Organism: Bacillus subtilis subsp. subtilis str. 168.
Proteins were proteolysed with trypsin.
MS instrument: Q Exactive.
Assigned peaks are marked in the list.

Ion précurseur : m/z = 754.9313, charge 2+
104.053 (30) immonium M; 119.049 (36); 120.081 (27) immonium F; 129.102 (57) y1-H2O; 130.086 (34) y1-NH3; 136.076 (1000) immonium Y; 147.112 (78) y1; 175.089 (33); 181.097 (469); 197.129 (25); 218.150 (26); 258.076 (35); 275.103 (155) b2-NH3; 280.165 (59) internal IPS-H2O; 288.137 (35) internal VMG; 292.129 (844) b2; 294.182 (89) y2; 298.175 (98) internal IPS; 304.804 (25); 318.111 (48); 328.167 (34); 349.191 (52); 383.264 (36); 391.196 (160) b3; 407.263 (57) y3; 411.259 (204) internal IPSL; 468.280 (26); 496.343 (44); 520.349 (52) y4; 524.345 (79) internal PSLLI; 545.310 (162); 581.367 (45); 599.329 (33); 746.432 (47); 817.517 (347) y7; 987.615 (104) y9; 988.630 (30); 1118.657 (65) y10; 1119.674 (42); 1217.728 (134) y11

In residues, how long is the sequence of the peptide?
Length: 13 residues.

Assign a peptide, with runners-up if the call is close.
YQVMGIPSLLIFK
Estimated probability: 0.99

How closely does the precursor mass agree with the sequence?
Theoretical m/z 754.9309; mass error +0.5 ppm.

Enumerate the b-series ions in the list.
b2 and b3.